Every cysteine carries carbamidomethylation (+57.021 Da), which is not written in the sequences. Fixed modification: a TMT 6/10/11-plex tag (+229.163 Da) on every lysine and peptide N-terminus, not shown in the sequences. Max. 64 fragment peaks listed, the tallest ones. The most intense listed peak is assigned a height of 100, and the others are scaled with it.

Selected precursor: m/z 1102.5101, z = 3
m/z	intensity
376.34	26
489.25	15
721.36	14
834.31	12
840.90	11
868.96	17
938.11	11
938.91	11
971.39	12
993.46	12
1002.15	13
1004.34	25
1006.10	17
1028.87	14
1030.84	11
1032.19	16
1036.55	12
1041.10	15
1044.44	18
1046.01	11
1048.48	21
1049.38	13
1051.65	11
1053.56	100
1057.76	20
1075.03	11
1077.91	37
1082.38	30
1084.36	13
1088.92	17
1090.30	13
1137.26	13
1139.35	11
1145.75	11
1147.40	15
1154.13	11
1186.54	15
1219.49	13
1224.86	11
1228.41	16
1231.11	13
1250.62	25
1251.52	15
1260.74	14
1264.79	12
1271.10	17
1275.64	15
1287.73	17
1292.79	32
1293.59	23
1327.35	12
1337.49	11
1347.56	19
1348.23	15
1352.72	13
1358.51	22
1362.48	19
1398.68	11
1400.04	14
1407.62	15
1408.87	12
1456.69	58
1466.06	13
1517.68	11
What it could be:
1) YEDS[+79.9663]QQEEAQYGAMFQEQLMTLK [favoured, 65%]
2) Y[+79.9663]EDSQQEEAQYGAMFQEQLMTLK [outside chance, 15%]
3) YEDSQQEEAQY[+79.9663]GAMFQEQLMTLK [outside chance, 10%]
Localization is not certain.
Protein: Nuclear mitotic apparatus protein 1 (NUMA1, Q14980)
Organism: Homo sapiens
Assigned peaks (best match):
| m/z | ion |
|---|---|
| 376.34 | y1 |
| 489.25 | y2 |
| 721.36 | y4 |
| 834.31 | b5-98 or y5 |
| 840.90 | b11^2+ |
| 1292.79 | b19^2+ |
| 1358.51 | b20^2+ |
| 1456.69 | b22-18^2+ |
| 1517.68 | b10 |

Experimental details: The biological source of the sample is Homo sapiens. Conditions of this sample: strain: HEK293T; material: cells; extract: phosphopeptide enrichment (Fe-NTA); fraction: 6. Peptides were generated by digestion with trypsin. The peptide ions were fragmented by CID; the mass spectrometer was Orbitrap Fusion Lumos. MS2 resolution: low (0.5 m/z tolerance).